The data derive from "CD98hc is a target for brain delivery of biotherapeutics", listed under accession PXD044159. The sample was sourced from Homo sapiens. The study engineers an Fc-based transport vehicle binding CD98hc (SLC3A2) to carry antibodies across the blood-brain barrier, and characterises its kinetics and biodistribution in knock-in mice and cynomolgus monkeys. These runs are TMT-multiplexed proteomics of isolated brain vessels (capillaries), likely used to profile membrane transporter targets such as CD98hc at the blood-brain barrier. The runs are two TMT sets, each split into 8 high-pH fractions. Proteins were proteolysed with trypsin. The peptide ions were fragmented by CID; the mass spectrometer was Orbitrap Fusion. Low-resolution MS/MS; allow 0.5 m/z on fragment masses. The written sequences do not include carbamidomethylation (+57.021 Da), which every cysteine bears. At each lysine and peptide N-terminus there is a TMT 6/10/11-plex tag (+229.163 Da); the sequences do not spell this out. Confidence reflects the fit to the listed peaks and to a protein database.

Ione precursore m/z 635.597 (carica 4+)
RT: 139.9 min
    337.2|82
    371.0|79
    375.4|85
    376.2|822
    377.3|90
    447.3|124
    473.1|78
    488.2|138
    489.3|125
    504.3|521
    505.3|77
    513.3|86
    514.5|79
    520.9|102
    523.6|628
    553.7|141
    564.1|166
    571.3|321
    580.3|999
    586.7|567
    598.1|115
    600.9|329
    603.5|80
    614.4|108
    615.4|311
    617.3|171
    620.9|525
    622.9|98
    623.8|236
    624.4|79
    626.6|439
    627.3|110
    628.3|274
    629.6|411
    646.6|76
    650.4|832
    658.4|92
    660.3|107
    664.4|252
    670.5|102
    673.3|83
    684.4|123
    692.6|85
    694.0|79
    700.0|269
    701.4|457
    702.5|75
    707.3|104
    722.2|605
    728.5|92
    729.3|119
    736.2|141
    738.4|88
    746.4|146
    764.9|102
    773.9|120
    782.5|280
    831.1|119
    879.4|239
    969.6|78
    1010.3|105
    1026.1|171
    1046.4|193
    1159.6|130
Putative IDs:
  ALVDPGPDFVVCDEGHILK (secure)
Mods: only the fixed ones; Formula: C109[13C]8H185N25[15N]2O33S; Monoisotopic mass: 2538.3558 Da; Cleavages seen: 12 of 18; Taxon: Homo sapiens; Neutral mass: 2538.359 Da; Order not shown by the fragments: A1-V3, P5-G6, D13-H16
Peak identities:
m/z 376.2: y1+
m/z 520.9: y7++
m/z 600.9: y8++
m/z 650.4: y9++
m/z 700.0: y10++
m/z 773.9: y11++
m/z 831.1: y12++
m/z 586.7: y13+++
m/z 513.3: b3+
m/z 628.3: b4+
m/z 782.5: b6+
m/z 571.3: b9++
m/z 620.9: b10++
m/z 670.5: b11++
m/z 969.6: b16++
m/z 1026.1: b17++
m/z 707.3: b5-H2O+
m/z 879.4: b7+ or y13++
m/z 377.3: y1+ isotope